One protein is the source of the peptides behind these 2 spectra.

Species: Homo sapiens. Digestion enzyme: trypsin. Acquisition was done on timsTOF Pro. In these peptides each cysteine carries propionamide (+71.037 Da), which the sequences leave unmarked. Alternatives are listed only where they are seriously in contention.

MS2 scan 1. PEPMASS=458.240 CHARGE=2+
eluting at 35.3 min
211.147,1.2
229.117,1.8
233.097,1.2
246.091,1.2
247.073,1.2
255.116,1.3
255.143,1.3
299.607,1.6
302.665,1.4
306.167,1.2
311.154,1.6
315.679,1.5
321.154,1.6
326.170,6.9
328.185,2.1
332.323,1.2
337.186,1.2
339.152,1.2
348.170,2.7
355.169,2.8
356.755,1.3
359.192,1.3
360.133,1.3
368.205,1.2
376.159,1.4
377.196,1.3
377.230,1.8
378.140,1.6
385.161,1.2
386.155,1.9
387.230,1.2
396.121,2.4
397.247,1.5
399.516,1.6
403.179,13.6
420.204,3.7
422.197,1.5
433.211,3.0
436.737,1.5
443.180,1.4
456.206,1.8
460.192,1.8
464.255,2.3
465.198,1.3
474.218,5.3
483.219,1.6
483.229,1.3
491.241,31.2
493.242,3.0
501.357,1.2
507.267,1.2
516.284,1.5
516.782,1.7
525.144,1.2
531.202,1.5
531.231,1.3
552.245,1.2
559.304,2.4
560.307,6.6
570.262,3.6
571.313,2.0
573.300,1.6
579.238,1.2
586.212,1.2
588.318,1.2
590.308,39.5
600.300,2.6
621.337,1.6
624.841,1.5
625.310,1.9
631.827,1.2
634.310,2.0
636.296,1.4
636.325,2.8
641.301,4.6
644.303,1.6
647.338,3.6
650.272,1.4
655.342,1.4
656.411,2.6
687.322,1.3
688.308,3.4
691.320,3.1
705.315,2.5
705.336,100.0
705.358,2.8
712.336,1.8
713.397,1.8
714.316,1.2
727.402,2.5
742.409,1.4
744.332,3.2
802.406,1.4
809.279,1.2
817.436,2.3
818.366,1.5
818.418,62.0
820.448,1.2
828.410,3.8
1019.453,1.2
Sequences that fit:
1. PLDVACAR	99%
Peak identities: b2 211.15 | internal LD 229.12 | internal AC 246.09 | b3 326.17 | internal LDV 328.19 | y3-NH3 403.18 | y3 420.20 | y4-NH3 474.22 | y4 491.24 | y5 590.31 | y6-H2O 687.32 | y6-NH3 688.31 | y6 705.34 | y7 818.42

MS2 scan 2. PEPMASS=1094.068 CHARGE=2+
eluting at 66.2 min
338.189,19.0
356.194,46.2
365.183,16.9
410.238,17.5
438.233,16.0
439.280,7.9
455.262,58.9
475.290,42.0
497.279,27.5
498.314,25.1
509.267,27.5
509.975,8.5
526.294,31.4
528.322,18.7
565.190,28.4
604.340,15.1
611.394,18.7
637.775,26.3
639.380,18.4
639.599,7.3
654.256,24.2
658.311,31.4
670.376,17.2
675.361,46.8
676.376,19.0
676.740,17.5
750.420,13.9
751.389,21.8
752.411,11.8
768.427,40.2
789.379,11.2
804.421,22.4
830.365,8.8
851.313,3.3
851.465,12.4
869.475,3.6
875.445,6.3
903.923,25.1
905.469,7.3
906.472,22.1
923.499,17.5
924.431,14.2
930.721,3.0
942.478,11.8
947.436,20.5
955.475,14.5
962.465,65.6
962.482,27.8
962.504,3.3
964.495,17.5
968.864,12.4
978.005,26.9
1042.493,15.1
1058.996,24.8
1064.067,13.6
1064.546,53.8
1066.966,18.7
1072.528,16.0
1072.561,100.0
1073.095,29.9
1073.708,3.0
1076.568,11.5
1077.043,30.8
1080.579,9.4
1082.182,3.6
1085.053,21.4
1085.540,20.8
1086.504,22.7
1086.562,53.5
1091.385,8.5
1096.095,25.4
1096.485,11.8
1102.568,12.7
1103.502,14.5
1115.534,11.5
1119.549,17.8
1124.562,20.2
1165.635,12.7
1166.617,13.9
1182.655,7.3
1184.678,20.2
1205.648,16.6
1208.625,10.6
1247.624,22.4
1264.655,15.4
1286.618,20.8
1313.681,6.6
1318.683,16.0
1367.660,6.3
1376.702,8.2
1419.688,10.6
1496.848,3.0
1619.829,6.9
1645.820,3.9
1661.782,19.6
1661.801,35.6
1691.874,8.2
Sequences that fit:
1. QVQVALETAQR(cit)SAEAELQSK	90%
Peak identities: b3-H2O 338.19 | b3 356.19 | b4-NH3 438.23 | b4 455.26 | y4 475.29 | b5-NH3 509.27 | b5 526.29 | y5 604.34 | a6 611.39 | b6 639.38 | y6 675.36 | b7-H2O 750.42 | b7-NH3 751.39 | b7 768.43 | y7 804.42 | b8-H2O 851.47 | b8 869.48 | y8 875.45 | b9-NH3 923.50 | y9 962.48 | precursor-H2O++ 1085.05 | precursor-NH3++ 1085.54 | y10 1119.55 | b11-NH3 1208.63 | y11 1247.62 | y12 1318.68 | y13 1419.69 | y15 1661.80

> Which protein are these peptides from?
Plectin (PLEC, Q15149).